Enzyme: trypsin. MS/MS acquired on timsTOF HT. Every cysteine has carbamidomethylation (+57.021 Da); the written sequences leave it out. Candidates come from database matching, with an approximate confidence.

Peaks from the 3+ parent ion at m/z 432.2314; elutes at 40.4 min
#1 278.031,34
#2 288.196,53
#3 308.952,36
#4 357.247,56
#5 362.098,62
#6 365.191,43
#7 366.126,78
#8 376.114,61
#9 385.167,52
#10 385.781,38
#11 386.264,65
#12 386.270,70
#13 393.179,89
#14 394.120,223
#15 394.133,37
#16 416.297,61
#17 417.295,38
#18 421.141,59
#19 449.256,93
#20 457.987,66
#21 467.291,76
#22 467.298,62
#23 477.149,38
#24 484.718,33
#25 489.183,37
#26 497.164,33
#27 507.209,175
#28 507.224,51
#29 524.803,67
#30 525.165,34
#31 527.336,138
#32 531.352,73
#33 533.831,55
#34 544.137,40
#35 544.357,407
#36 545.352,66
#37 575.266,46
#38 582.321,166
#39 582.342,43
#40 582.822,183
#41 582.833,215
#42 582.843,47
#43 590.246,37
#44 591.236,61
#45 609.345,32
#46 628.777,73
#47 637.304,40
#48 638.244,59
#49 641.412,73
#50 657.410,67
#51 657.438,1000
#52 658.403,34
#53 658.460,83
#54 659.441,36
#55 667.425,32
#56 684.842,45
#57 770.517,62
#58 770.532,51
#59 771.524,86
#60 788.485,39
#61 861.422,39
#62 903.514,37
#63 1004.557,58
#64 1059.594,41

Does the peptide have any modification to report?
Nope.

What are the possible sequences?
MDDYILQLRK
Certainty: 99%

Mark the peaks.
362.098 -> b3 | 394.120 -> internal-DDY | 416.297 -> y3 | 467.298 -> y7^2+ | 507.209 -> internal-DDYI | 524.803 -> y8^2+ | 525.165 -> b4 | 527.336 -> y4-NH3 | 544.357 -> y4 | 582.321 -> y9^2+ | 582.822 -> y9^2+ M+1 | 638.244 -> b5 | 657.438 -> y5 | 770.532 -> y6

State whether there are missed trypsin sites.
1; cleavage was missed after R9.

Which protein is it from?
Serine/threonine specific protein phosphatases domain-containing protein (NEF87_004447, A0ABY6HZ64), residues 1 to 10.